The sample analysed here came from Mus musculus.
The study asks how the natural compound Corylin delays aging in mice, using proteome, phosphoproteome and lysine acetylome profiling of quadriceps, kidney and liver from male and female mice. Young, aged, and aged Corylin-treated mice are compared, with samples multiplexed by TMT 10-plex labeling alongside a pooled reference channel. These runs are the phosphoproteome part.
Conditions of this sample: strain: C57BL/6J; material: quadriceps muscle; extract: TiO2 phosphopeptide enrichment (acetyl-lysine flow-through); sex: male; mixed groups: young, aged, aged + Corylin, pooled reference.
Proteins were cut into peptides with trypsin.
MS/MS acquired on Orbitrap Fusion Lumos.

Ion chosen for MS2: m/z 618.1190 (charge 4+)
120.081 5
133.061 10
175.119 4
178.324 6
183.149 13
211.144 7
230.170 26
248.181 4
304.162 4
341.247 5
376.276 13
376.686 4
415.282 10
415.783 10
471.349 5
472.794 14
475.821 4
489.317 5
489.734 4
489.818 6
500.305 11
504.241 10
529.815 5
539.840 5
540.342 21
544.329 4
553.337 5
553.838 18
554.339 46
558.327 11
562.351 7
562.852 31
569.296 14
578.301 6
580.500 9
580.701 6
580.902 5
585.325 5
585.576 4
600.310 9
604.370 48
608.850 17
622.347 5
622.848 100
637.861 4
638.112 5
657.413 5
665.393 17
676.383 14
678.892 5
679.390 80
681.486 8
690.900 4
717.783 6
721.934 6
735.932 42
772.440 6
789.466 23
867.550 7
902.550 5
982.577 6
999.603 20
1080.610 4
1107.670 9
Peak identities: {"622.848": "b7^2", "679.390": "b8^2", "735.932": "b9^2", "230.170": "intact tag", "789.466": "y5", "999.603": "y7", "472.794": "b4^2", "676.383": "y4", "183.149": "LP-CO internal", "500.305": "y7^2", "558.327": "b6^2", "415.783": "b3^2 iso1", "415.282": "b3^2", "133.061": "y1", "681.486": "PILK[+229.1629] internal", "211.144": "LP internal", "867.550": "PILK[+229.1629]GE internal", "717.783": "b13^3", "982.577": "y7-NH3", "772.440": "y5-NH3", "657.413": "LK[+229.1629]GE internal", "902.550": "y6", "471.349": "LK[+229.1629] internal", "529.815": "b5^2", "544.329": "K[+229.1629]GE internal"}
Call: [+229.1629]-ELK[+229.1629]DNGELLPILK[+229.1629]GEN
Confidence: near certain
Alternative assignments: none
Molecular formula: C102[13C]12H192N23[15N]3O33
Monoisotopic mass: 2468.4459 Da
Precursor mass error: +0.4 ppm
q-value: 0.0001
Organism: Mus musculus
Neutral mass: 2468.447 Da
Order not shown by the fragments: E1-K3, G14-E15